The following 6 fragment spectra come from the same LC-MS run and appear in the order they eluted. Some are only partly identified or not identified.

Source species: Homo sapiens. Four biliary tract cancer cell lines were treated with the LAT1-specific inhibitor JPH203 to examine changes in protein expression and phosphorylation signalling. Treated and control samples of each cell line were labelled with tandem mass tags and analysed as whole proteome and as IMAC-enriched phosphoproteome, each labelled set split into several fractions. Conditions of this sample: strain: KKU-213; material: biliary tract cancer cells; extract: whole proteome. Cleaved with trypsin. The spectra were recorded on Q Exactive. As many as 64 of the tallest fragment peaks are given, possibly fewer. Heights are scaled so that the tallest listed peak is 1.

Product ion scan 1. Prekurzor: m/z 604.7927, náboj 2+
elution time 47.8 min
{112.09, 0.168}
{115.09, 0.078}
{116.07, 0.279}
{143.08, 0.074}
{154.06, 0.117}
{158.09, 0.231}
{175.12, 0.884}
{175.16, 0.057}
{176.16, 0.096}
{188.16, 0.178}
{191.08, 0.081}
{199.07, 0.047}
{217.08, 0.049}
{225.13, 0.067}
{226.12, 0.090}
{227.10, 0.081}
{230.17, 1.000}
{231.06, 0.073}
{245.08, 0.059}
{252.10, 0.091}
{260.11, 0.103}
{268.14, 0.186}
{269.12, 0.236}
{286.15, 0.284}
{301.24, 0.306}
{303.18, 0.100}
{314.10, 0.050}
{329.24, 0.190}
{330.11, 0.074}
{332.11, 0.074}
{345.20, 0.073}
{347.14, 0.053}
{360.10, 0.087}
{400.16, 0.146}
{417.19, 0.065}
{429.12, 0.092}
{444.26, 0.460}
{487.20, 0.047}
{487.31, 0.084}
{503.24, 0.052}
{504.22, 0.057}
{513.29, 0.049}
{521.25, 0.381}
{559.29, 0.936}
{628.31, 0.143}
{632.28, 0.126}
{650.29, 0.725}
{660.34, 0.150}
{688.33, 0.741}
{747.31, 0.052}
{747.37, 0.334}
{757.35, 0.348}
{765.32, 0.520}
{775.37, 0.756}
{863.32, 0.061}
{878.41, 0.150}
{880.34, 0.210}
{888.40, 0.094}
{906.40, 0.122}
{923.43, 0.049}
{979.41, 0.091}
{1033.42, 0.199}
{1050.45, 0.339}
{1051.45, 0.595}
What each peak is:
mz,ion
175.12,y1 +R
303.18,y2 +Q
521.25,y4 +SM
650.29,y5 +E
765.32,y6 +D
880.34,y7 +D
329.24,b1 +[+229.1629]-V
444.26,b2 +D
559.29,b3 +D
688.33,b4 +E
775.37,b5 +S
906.40,b6 +M
158.09,y1-17
286.15,y2-17
417.19,y3-17
503.24,y4-18
504.22,y4-17
632.28,y5-18
747.31,y6-18
863.32,y7-17
757.35,b5-18
888.40,b6-18
301.24,a1
660.34,a4
747.37,a5
878.41,a6
199.07,internal ES-18
217.08,internal ES
231.06,internal DD
245.08,internal DE
260.11,internal MQ
314.10,internal DES-18
332.11,internal DES
347.14,internal SMQ
360.10,internal DDE
112.09,Imm-R-17
230.17,whole tag
Suggested sequence: [+229.1629]-VDDESMQR (99%)
Formula: C45[13C]4H82N13[15N]O19S | Precursor error: +0.2 ppm | Intensity explained: 73% | Protein match: Pre-mRNA-processing-splicing factor 8 (PRPF8, Q6P2Q9) | Neutral mass: 1207.571 Da | Order not fixed by the main ion series: none

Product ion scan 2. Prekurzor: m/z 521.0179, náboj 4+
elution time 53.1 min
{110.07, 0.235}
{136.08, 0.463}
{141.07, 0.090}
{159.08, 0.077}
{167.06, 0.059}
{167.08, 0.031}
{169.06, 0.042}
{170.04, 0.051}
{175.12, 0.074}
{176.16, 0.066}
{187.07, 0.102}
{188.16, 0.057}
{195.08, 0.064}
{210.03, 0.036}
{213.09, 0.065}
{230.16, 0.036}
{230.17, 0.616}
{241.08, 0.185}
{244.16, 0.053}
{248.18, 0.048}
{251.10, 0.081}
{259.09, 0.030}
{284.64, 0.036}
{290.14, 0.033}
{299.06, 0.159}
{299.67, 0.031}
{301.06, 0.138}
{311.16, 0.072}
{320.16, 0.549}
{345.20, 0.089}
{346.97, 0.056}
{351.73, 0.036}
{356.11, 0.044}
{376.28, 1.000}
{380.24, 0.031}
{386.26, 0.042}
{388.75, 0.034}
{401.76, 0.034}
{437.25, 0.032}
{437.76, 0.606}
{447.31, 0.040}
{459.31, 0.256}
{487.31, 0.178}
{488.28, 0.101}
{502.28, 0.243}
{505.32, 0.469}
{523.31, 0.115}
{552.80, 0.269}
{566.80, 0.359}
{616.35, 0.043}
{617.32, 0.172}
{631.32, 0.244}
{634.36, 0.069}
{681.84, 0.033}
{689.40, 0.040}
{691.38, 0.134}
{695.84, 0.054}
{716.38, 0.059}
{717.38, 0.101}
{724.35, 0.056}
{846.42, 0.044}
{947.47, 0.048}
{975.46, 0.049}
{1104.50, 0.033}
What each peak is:
mz,ion
376.28,y1 +K[+229.1629]
505.32,y2 +E
634.36,y3 +E
691.38,y4 +G
345.20,b1 +[+229.1629]-D
351.73,b2^2 +K[+229.1629]
380.24,b3^2 +G
437.76,b4^2 +D
502.28,b5^2 +E
566.80,b6^2 +E
631.32,b7^2 +E
695.84,b8^2 +E
724.35,b9^2 +G
487.31,y2-18
244.16,y2-18^2
616.35,y3-18
159.08,internal EG-28
169.06,internal EG-18
187.07,internal EG
241.08,internal EE-18
259.09,internal EE
230.17,whole tag
Suggested sequence: [+229.1629]-DK[+229.1629]GDEEEEGEEK[+229.1629] (99%)
Formula: C78[13C]12H144N17[15N]3O35 | Precursor error: +0.4 ppm | Intensity explained: 54% | Protein match: Calnexin (CANX, P27824) | Neutral mass: 2080.042 Da | Order not fixed by the main ion series: none

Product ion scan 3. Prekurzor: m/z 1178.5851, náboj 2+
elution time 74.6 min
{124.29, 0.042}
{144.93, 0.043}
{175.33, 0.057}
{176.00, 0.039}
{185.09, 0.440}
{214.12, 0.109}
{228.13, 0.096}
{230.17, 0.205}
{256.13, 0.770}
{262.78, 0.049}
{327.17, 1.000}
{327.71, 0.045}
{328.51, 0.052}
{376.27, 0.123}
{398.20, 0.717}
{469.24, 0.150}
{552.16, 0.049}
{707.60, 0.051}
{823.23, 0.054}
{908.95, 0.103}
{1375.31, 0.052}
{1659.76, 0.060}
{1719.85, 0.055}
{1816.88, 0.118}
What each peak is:
mz,ion
376.27,y1 +K[+229.1629]
1816.88,y16
908.95,y16^2
185.09,b2 +[+42.0106]-AA
256.13,b3 +A
327.17,b4 +A
398.20,b5 +A
469.24,b6 +A
228.13,a3
214.12,internal AAA
230.17,whole tag
Suggested sequence: [+42.0106]-AAAAAAAPSGGGGGGEEERLEEK[+229.1629] (90%)
Formula: C94[13C]4H159N28[15N]O38 | Precursor error: +2.2 ppm | Intensity explained: 86% | Protein match: Isoform B of Methyl-CpG-binding protein 2 (MECP2, P51608-2) | Neutral mass: 2355.156 Da | Order not fixed by the main ion series: A1-A2, P8-E22

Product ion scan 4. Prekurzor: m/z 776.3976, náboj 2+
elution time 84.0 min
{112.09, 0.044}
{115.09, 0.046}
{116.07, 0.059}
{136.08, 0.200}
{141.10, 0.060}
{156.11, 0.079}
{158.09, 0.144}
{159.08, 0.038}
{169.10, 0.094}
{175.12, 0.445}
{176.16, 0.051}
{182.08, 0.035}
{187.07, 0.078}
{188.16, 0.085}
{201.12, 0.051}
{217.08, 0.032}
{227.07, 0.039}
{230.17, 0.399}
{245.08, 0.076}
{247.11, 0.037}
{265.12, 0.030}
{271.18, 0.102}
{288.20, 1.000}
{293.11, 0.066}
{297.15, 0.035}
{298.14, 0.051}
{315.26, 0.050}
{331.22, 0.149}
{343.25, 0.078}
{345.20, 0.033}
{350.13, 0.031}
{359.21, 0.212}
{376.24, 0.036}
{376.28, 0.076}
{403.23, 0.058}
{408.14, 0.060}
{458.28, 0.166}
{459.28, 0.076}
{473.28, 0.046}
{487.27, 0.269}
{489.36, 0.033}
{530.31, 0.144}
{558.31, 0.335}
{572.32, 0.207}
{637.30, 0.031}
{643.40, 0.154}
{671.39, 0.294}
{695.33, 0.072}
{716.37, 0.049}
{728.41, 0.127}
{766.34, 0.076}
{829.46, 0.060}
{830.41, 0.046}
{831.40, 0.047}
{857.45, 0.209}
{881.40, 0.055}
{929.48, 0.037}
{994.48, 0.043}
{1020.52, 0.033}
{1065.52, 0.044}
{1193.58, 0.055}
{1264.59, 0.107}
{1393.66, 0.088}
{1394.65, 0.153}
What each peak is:
mz,ion
175.12,y1 +R
288.20,y2 +L
403.23,y3 +D
695.33,y5 +YE
881.40,y7 +GE
994.48,y8 +I
1065.52,y9 +A
1193.58,y10 +Q
359.21,b1 +[+229.1629]-E
487.27,b2 +Q
558.31,b3 +A
671.39,b4 +I
728.41,b5 +G
857.45,b6 +E
1020.52,b7 +Y
1264.59,b9 +ED
158.09,y1-17
271.18,y2-17
331.22,a1
459.28,a2
530.31,a3
643.40,a4
829.46,a6
159.08,internal GE-28
187.07,internal GE
217.08,internal ED-28
227.07,internal ED-18
245.08,internal ED
265.12,internal EY-28
293.11,internal EY
350.13,internal GEY
408.14,internal YED
112.09,Imm-R-17
136.08,Imm-Y
230.17,whole tag
Suggested sequence: [+229.1629]-EQAIGEYEDLR (99%)
Formula: C64[13C]4H107N16[15N]O24 | Precursor error: +1.7 ppm | Intensity explained: 73% | Protein match: Shootin-1 (SHTN1, A0MZ66) | Neutral mass: 1550.781 Da | Order not fixed by the main ion series: none

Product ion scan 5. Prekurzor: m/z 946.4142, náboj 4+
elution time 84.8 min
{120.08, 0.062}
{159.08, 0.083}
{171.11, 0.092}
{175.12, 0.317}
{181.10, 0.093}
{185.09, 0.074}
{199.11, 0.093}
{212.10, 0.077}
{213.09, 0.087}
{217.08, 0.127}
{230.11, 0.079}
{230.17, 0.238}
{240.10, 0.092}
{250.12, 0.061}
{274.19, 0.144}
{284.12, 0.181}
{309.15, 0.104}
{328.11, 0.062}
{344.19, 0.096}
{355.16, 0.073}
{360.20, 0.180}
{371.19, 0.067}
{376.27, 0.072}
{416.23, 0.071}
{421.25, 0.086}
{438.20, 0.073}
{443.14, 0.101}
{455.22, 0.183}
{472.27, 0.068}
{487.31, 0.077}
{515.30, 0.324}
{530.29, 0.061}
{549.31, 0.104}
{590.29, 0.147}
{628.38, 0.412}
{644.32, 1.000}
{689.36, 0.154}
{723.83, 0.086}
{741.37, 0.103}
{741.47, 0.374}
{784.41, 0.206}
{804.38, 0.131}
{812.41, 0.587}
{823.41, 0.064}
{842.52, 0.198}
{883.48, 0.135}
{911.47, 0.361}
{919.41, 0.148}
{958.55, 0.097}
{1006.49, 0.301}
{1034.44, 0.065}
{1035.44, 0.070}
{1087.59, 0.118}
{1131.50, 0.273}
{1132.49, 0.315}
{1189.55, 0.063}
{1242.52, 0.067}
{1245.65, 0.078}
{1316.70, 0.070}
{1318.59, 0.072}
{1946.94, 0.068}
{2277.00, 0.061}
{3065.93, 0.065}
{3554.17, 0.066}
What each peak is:
mz,ion
175.12,y1 +R
274.19,y2 +V
421.25,y3 +F
549.31,y4 +Q
455.22,y8^2
1006.49,y9 +P
472.27,b3 +[+229.1629]-GGQ
644.32,b5 +GD
741.37,b6 +P
812.41,b7 +A
911.47,b8 +V
1189.55,y11-98
784.41,a7
883.48,a8
284.12,internal DPA
355.16,internal PEQ
120.08,Imm-F
230.17,whole tag
Suggested sequence: [+229.1629]-GGQGDPAVPTQQPADPST[+79.9663]PEQQNS[+79.9663]PSGSEQFVR (45%); [+229.1629]-GGQGDPAVPTQQPADPS[+79.9663]T[+79.9663]PEQQNSPSGSEQFVR (15%); [+229.1629]-GGQGDPAVPTQQPADPS[+79.9663]TPEQQNS[+79.9663]PSGSEQFVR (15%); [+229.1629]-GGQGDPAVPT[+79.9663]QQPADPST[+79.9663]PEQQNSPSGSEQFVR (10%)
Protein match: Zinc finger protein 185 (ZNF185, O15231) | Neutral mass: 3781.628 Da

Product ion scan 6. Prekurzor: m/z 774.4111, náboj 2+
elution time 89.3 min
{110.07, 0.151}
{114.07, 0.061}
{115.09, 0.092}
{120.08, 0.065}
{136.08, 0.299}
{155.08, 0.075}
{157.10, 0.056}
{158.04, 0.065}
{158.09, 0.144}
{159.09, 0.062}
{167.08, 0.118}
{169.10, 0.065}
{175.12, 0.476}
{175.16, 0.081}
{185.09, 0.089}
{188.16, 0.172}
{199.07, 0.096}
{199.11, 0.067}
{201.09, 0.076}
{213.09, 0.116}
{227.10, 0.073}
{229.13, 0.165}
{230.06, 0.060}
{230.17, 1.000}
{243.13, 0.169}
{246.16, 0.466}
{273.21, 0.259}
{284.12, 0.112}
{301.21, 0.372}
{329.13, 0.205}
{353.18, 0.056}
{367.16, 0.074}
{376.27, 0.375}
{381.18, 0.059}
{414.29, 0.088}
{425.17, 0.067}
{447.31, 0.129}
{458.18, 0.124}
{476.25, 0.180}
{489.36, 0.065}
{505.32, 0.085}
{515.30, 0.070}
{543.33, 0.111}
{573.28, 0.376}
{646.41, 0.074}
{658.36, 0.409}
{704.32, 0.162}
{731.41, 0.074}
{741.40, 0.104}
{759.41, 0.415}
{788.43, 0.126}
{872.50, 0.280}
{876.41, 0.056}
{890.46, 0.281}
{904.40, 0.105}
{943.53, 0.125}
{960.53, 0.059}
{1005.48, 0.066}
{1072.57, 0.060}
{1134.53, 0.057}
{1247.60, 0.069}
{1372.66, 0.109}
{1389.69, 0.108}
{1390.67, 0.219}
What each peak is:
mz,ion
376.27,y1 +K[+229.1629]
489.36,y2 +L
890.46,y5 +SS[+79.9663]F
1005.48,y6 +D
1134.53,y7 +E
301.21,b1 +[+229.1629]-A
414.29,b2 +L
543.33,b3 +E
658.36,b4 +D
273.21,a1
120.08,Imm-F
230.17,whole tag
Suggested sequence: [+229.1629]-ALEDSS[+79.9663]FLK[+229.1629] (65%); [+229.1629]-ALEDS[+79.9663]SFLK[+229.1629] (35%)
Protein match: LIM domain only protein 7 (LMO7, Q8WWI1) | Neutral mass: 1546.808 Da